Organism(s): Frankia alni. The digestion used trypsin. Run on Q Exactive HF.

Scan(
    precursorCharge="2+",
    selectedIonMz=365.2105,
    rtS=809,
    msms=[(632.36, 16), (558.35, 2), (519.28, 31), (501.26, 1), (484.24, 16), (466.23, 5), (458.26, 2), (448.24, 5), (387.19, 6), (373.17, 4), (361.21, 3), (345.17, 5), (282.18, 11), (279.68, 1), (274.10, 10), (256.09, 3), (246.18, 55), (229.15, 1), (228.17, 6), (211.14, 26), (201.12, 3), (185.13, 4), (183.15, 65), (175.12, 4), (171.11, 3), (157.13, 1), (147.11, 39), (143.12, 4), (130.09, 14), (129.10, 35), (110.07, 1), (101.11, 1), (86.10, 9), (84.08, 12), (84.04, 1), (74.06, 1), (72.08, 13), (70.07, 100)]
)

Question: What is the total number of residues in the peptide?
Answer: Length: 7 residues.

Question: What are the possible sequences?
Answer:
- PLASDVK	0.99

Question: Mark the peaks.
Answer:
  70.07 P immonium
  183.15 a2
  246.18 y2
  147.11 y1
  129.10 y1-H2O
  519.28 y5
  211.14 b2
  484.24 b5
  632.36 y6
  130.09 y1-NH3
  72.08 V immonium
  84.08 K-NH3 immonium
  282.18 b3
  274.10 int ASD
  86.10 L/I immonium
  387.19 int LASD
  228.17 y2-H2O
  448.24 y4
  466.23 b5-H2O
  373.17 int ASDV
  185.13 int LA
  256.09 int ASD-H2O
  361.21 y3
  101.11 K immonium
  501.26 y5-H2O
  157.13 int LA-CO
  229.15 y2-NH3

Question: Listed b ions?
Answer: b2, b3 and b5.

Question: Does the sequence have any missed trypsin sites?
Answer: Zero missed sites.

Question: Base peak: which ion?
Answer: It is P immonium at m/z 70.07: the immonium ion of proline.

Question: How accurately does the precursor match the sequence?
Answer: Calc. m/z 365.2107, error -0.6 ppm.